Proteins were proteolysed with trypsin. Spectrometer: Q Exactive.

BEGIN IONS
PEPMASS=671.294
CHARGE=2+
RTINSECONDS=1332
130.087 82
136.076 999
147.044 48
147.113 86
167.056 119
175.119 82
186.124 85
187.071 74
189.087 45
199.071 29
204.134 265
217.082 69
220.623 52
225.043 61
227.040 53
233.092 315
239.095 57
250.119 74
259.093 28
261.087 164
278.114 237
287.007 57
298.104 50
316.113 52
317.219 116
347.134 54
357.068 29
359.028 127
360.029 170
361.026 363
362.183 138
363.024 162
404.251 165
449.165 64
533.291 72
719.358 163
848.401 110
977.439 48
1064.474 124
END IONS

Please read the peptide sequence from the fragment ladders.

Neutral mass 1340.573 Da (precursor m/z 671.294, 2+).

y series (read from the C-terminus; start 19.018, water plus a proton):
y1 147.113: +128.095 = K
y2 204.134: +57.021 = G
y3 317.219: +113.085 = L/I
y4 404.251: +87.032 = S
y5 533.291: +129.040 = E
y(n) 719.358: +186.067 = maybe W, or A + D, or E + G; order not shown
y(n) 848.401: +129.043 = E
y(n) 977.439: +129.038 = E
y(n) 1064.474: +87.035 = S
The whole peptide (MH+) lies 277.11 above the last y ion, matching maybe N + Y; order not shown

Reading, N- to C-terminus: [gap 277.11]SEE[gap 186.067]ESLGK (unresolved stretches are given as masses). Any L could be I.

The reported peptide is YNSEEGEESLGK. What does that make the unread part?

277.11 Da is YN, whose residues add up to 277.106.
186.067 Da is GE, whose residues add up to 186.064.
Whole peptide: calculated 1340.573 Da, measured 1340.573.

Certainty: near certain
Identified fragments:
- 136.076: imm Y
- 204.134: y(2)
- 278.114: b(2)
- 404.251: y(4)
- 261.087: b(2)-NH3
- 719.358: y(7)
- 1064.474: y(10)
- 317.219: y(3)
- 848.401: y(8)
- 147.113: y(1)
- 186.124: y(2)-H2O
- 130.087: y(1)-NH3
- 250.119: a(2)
- 187.071: int. EG
- 533.291: y(5)
- 217.082: int. SE
- 347.134: b(3)-H2O
- 316.113: int. EEG
- 298.104: int. EEG-H2O
- 977.439: y(9)
- 189.087: int. SE-CO
- 199.071: int. SE-H2O
- 259.093: int. EE